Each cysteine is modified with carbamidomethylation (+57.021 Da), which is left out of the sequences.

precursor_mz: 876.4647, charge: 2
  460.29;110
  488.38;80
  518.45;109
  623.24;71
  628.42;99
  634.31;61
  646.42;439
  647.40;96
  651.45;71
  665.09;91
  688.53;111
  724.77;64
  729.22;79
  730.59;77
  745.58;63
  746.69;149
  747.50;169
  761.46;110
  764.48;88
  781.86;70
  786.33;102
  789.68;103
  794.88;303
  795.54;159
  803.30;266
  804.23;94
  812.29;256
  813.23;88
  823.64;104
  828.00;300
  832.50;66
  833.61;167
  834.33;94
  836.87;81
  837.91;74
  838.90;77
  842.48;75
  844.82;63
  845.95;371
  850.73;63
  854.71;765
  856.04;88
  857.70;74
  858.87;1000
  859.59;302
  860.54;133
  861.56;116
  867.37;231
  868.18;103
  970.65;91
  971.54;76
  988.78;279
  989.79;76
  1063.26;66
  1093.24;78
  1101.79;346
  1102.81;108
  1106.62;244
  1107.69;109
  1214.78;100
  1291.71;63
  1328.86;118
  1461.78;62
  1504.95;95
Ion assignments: y5 at 646.42, y6 +D at 761.46, y9 +LIN at 1101.79, y10 +L at 1214.78, y11 +N at 1328.86, y11²⁺ at 665.09, y12²⁺ +Y at 746.69, y13²⁺ +P at 794.88, b5 at 651.45, b6 +L at 764.48, b9 +IND at 1106.62, b11²⁺ +LR at 688.53, b12 +E at 1504.95, y5-H2O at 628.42, y8-H2O at 970.65, b5-NH3 at 634.31, b6-NH3 at 747.50, b7-H2O at 859.59, prec-H2O²⁺ at 867.37, y5 13C at 647.40, y9 13C at 1102.81, b9 13C at 1107.69
Peptide matches:
  YPYNLLINDLRETK (fairly confident, 90%)
PTMs: none
Theoretical neutral mass: 1750.9254 Da
Mass error: -6.0 ppm
Matched intensity: 36%
Backbone bonds with an ion: 10 of 13
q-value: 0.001
Taxon: Bacillus subtilis
Neutral mass: 1750.915 Da
Order not shown by the fragments: I7-N8, L10-R11, T13-K14

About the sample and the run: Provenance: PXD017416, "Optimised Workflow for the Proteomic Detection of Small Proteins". Sample source (organism): Bacillus subtilis subsp. subtilis str. 168. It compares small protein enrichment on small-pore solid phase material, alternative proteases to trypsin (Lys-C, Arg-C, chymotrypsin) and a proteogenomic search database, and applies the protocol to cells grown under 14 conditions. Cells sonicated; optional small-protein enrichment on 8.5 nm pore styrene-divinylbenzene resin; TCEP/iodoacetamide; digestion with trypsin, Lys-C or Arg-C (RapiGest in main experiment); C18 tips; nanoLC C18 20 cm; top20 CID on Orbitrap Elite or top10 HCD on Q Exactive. Sample details: strain: 168 trp+; material: cells; extract: Lys-C digest; method: LTQ Orbitrap Elite, CID. Digested with trypsin. Frag. method: CID. Fragment m/z values are accurate only to about 0.5.